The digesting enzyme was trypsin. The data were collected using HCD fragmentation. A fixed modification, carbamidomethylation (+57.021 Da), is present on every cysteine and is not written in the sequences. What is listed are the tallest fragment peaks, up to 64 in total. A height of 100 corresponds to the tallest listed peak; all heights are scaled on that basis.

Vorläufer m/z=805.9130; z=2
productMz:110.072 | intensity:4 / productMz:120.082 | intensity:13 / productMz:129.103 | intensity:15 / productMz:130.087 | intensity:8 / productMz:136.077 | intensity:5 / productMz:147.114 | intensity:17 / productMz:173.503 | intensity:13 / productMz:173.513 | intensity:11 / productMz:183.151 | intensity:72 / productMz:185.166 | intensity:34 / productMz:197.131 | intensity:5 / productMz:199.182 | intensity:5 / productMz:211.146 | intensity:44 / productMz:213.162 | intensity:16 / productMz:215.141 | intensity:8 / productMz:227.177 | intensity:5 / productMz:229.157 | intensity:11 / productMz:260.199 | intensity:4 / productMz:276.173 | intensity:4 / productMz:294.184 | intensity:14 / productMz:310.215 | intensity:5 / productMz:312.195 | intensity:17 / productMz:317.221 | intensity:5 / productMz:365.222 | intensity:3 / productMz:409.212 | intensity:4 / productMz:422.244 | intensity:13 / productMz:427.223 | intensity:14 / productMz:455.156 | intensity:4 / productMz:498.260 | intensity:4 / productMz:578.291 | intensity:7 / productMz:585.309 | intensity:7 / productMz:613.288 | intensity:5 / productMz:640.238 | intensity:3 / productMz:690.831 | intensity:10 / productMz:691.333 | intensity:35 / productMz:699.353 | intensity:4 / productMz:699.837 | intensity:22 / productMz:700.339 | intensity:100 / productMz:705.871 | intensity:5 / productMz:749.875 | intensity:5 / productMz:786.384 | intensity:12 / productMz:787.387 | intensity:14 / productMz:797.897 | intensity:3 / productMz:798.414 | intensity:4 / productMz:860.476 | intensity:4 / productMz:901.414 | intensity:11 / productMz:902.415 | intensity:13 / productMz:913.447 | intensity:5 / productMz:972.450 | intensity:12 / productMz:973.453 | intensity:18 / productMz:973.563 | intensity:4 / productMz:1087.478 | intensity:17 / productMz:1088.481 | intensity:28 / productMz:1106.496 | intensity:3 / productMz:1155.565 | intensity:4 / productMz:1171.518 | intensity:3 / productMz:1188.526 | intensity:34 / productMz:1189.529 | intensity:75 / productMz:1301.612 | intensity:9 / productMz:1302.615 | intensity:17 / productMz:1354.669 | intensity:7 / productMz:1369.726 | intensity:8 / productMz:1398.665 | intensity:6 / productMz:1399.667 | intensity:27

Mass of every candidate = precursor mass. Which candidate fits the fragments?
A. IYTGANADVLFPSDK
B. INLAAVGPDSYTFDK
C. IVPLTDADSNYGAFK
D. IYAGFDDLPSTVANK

Option C: IVPLTDADSNYGAFK.

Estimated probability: 99%
Fragment matches:
ion	m/z
y11+	1188.526
a2+	185.166
y13++	699.837
y10+	1087.478
int. PLT	312.195
y1+	147.114
b2+	213.162
y1-H2O+	129.103
y2+	294.184
int. PLTD	427.223
immonium F	120.082
y4+	422.244
y7+	786.384
y9+	972.450
y8+	901.414
y13-H2O++	690.831
y12+	1301.612
y1-NH3+	130.087
y5+	585.309
y13+	1398.665
immonium Y	136.077
int. PLTDAD	613.288
b3+	310.215
y6+	699.353
int. PLTDA	498.260
y2-H2O+	276.173
y3+	365.222